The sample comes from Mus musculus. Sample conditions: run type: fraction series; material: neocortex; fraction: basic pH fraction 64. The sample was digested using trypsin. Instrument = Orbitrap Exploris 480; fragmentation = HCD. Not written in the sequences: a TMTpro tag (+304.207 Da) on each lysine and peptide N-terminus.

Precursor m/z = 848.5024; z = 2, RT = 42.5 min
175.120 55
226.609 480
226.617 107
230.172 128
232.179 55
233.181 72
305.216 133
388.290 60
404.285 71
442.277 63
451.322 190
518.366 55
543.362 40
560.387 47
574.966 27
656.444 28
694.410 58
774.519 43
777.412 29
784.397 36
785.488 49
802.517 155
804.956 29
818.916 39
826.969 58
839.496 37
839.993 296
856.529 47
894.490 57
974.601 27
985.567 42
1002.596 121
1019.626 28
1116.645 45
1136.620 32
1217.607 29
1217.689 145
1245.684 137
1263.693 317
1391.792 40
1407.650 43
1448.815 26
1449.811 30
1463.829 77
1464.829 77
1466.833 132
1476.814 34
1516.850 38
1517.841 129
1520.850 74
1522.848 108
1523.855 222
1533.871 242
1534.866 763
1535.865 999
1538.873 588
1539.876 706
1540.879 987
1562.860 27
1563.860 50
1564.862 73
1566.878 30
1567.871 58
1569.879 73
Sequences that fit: {"VRIEAENEK": "99%"}
Modifications: only the fixed ones
Formula: C61[13C]14H128N16[15N]4O23
Calculated mass: 1694.9812 Da
Error: +5.3 ppm
Organism: Mus musculus
Precursor neutral mass: 1694.990 Da
Stretches of unproven order: I3-E4, A5-E6
Fragment ions:
175.120 55 ?
226.609 480 ?
226.617 107 ?
230.172 128 ?
232.179 55 ?
233.181 72 ?
305.216 133 intact tag
388.290 60 ?
404.285 71 b1
442.277 63 ?
451.322 190 y1
518.366 55 ?
543.362 40 b2-NH3
560.387 47 b2
574.966 27 ?
656.444 28 b3-NH3
694.410 58 y3
774.519 43 a4
777.412 29 ?
784.397 36 ?
785.488 49 b4-NH3
802.517 155 b4
804.956 29 ?
818.916 39 ?
826.969 58 ?
839.496 37 precursor-H2O^2
839.993 296 precursor-NH3^2
856.529 47 b5-NH3
894.490 57 y5
974.601 27 a6
985.567 42 b6-NH3
1002.596 121 b6
1019.626 28 ?
1116.645 45 b7
1136.620 32 y7
1217.607 29 ?
1217.689 145 a8
1245.684 137 b8
1263.693 317 ?
1391.792 40 ?
1407.650 43 ?
1448.815 26 ?
1449.811 30 ?
1463.829 77 ?
1464.829 77 ?
1466.833 132 ?
1476.814 34 ?
1516.850 38 ?
1517.841 129 ?
1520.850 74 ?
1522.848 108 ?
1523.855 222 ?
1533.871 242 ?
1534.866 763 ?
1535.865 999 ?
1538.873 588 ?
1539.876 706 ?
1540.879 987 ?
1562.860 27 ?
1563.860 50 ?
1564.862 73 ?
1566.878 30 ?
1567.871 58 ?
1569.879 73 ?